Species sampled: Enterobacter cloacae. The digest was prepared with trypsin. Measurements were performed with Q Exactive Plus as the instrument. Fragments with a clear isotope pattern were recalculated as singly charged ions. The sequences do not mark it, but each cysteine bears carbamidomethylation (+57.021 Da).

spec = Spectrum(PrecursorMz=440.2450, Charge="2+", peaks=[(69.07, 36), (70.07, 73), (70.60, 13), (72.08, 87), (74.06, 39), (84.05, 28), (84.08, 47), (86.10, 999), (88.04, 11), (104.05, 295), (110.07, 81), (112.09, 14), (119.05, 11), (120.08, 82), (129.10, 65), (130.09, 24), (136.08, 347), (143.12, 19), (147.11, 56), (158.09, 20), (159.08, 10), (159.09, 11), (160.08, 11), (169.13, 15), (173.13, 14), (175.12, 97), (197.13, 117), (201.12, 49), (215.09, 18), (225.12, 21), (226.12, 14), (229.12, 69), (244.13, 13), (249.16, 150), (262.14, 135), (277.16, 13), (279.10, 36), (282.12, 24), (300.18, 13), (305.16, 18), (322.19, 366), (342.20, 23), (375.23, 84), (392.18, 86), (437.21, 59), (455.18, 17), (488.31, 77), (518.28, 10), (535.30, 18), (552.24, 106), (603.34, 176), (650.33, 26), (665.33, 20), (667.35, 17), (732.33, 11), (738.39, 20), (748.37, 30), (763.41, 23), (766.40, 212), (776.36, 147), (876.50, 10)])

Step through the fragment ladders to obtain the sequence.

Precursor: m/z 440.2450; charge: 2+; neutral mass: 878.475 Da.

Stepping through the y ions from the C-terminus, beginning from water plus a proton (19.018):
y1 147.11: +128.09 = K
y2 262.14: +115.03 = D
y3 375.23: +113.09 = L/I
y4 488.31: +113.08 = L/I
y5 603.34: +115.03 = D
y6 766.40: +163.06 = Y
Difference between MH+ and the last y ion: 113.08 = L/I

From the N-terminus, the b series, with one proton (1.007) as its origin:
b2 277.16: +276.15 = possibly L/I + Y (order not shown)
b3 392.18: +115.02 = D

Matched peptide: IYDLLDK. Calculated mass: 878.475 Da. Telling L from I takes more than these masses.

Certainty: almost certain, 99%
Ions assigned: 147.11 is y1, 262.14 is y2, 375.23 is y3, 488.31 is y4, 603.34 is y5, 766.40 is y6, 277.16 is b2, 392.18 is b3, 129.10 is y1-H2O, 130.09 is y1-NH3, 244.13 is y2-H2O, 249.16 is a2, 201.12 is internal DL-CO, 229.12 is internal DL, 279.10 is internal YD, 342.20 is internal DLL, 84.08 is imm K-NH3, 86.10 is imm L/I, 88.04 is imm D, 136.08 is imm Y